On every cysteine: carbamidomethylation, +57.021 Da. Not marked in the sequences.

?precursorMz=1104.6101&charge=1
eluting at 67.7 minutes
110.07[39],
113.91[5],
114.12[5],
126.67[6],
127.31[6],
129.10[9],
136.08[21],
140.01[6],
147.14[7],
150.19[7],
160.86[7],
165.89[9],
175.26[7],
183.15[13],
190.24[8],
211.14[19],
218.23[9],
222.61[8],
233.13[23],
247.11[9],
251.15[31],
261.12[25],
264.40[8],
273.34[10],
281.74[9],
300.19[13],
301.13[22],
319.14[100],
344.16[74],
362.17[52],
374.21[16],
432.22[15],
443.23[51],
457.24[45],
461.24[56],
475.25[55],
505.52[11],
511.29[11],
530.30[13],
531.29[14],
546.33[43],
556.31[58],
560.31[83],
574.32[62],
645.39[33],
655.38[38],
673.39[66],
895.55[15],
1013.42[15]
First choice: LPYTVVIHY (very high)
Mods: none
Explained intensity: 80%
From protein: Endoplasmic reticulum aminopeptidase 1 (ERAP1, Q9NZ08)
Residues: 143-151
Peak assignments:
- y2, 319.14
- y3, 432.22
- y4, 531.29
- b2, 211.14
- b3, 374.21
- b4, 475.25
- b5, 574.32
- b6, 673.39
- y2-H2O, 301.13
- b4-H2O, 457.24
- b5-H2O, 556.31
- b6-H2O, 655.38
- a2, 183.15
- a5, 546.33
- a6, 645.39
- internal PY-CO, 233.13
- internal IH, 251.15
- internal PY, 261.12
- internal TVV, 300.19
- internal PYT-H2O, 344.16
- internal PYT, 362.17
- internal PYTV, 461.24
- internal PYTVV, 560.31
- imm H, 110.07
- imm Y, 136.08

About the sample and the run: Recorded for this sample: organism: Homo sapiens infected with Mycobacterium bovis BCG; strain: THP-1; material: macrophage-like cells (PMA-differentiated); treatment: infection with BCG-GFP; extract: HLA class I-bound peptides (W6/32 immunoprecipitation); fraction: pooled odd HPLC fractions. Protease digestion: not performed. Data acquired on Orbitrap Fusion Lumos.